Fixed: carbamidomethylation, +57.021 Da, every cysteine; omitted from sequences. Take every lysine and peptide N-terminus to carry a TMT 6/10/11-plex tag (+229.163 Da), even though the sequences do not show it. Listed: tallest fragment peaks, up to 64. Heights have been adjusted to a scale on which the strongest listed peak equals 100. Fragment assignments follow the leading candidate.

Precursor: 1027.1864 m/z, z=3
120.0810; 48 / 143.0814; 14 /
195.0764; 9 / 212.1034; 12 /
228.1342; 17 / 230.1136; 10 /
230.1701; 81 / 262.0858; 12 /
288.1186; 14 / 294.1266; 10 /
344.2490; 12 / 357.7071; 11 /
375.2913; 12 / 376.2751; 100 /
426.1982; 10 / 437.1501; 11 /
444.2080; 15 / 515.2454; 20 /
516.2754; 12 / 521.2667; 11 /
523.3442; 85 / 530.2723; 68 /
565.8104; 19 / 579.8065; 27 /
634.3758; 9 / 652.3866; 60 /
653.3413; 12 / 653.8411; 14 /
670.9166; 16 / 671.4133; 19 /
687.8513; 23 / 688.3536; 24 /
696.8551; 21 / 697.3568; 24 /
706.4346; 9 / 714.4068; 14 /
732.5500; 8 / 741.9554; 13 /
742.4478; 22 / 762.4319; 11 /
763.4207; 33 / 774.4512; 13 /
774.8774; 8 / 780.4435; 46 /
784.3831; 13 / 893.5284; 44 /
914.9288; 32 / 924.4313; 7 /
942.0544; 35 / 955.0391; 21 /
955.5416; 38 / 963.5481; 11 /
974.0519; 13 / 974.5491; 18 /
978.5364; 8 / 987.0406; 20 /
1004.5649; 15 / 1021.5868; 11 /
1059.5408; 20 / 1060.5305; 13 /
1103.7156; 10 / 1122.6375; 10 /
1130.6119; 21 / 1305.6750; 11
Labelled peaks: none made
Candidate peptides: unknown

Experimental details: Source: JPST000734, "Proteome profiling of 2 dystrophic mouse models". Organism of origin: Mus musculus. Conditions of this sample: strain: C57BL/6 background; material: tibialis anterior muscle; health: mixed: healthy and Duchenne muscular dystrophy models; multiplexed genotypes: wild type, mdx, mdx52 (3 mice each); fraction: IEF fraction 59. Enzyme: trypsin. The mass spectrometer used was Q Exactive, with HCD as the fragmentation method.